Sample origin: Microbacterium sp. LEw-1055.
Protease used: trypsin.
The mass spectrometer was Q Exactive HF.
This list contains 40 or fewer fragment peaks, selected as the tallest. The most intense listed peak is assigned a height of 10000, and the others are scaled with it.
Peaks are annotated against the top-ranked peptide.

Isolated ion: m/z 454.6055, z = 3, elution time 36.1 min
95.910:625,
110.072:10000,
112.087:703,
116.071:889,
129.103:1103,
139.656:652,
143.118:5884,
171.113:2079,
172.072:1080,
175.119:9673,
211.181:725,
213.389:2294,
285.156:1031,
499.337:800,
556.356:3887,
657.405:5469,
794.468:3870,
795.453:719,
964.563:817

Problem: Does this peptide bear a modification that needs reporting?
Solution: No modification to report.

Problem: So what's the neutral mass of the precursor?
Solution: First m/z − 1.00728, then × 3: 1360.795 Da.

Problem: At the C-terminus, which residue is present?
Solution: R, that is, arginine.

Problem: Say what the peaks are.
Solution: 175.12 is y1 +R, 499.34 is y4 +PVK, 556.36 is y5 +G, 657.41 is y6 +T, 794.47 is y7 +H, 964.56 is y9 +GL, 171.11 is b2 +IG, 143.12 is a2, 172.07 is internal NG, 285.16 is internal GIN, 110.07 is immonium H, 112.09 is immonium R-NH3

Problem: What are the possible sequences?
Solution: IGINGLHTGPVKR
Reliability: very high

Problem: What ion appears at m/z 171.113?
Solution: Ion b2 is the peak at m/z 171.113: the first 2 residues (IG), charge 1+.

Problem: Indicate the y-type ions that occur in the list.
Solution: y1, y4, y5, y6, y7 and y9.